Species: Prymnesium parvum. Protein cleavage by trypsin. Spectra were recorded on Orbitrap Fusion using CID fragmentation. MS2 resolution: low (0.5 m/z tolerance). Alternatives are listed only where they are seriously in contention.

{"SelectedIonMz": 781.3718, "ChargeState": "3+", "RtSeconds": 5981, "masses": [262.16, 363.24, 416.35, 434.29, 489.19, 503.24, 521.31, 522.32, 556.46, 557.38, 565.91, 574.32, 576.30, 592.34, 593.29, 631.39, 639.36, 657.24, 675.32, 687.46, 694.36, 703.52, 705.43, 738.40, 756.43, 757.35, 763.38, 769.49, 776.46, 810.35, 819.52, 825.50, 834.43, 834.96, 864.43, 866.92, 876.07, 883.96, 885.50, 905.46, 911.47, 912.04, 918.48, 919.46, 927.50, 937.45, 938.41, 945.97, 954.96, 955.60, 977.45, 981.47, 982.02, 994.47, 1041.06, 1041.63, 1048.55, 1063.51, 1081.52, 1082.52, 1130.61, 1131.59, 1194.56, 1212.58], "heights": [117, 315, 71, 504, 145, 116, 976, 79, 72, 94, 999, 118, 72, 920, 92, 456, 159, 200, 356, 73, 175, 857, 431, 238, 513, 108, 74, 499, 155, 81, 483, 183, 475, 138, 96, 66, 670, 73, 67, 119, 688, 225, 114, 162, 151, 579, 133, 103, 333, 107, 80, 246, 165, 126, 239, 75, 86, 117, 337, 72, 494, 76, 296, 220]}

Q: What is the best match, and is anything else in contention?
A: AGC[Carbamidomethyl]SLSVVYGSMPQEALASATSR
Confidence: firm

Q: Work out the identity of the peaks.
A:
ion	m/z
y2	262.16
y3	363.24
y4-H2O	416.35
y4	434.29
b5	489.19
y5-H2O	503.24
y5	521.31
y5 13C	522.32
y11(2+)	565.91
y6-H2O	574.32
b6	576.30
y6	592.34
y6 13C	593.29
y12(2+)	631.39
b7-H2O	657.24
b7	675.32
y7-H2O	687.46
y14-H2O(2+)	694.36
y14(2+)	703.52
y7	705.43
b8-H2O	756.43
b8-H2O 13C	757.35
y8	776.46
b16-H2O(2+)	810.35
b16(2+)	819.52
y16-H2O(2+)	825.50
y16(2+)	834.43
b17-H2O(2+)	866.92
b17(2+)	876.07
y17(2+)	883.96
y9	905.46
b18(2+)	911.47
y18-H2O(2+)	918.48
b9-H2O	919.46
y18(2+)	927.50
b9	937.45
b9 13C	938.41
b19-H2O(2+)	945.97
b19(2+)	954.96
b20-H2O(2+)	981.47
b10	994.47
b21(2+)	1041.06
b11-H2O	1063.51
b11	1081.52
b11 13C	1082.52
y11	1130.61
y11 13C	1131.59
b12-H2O	1194.56
b12	1212.58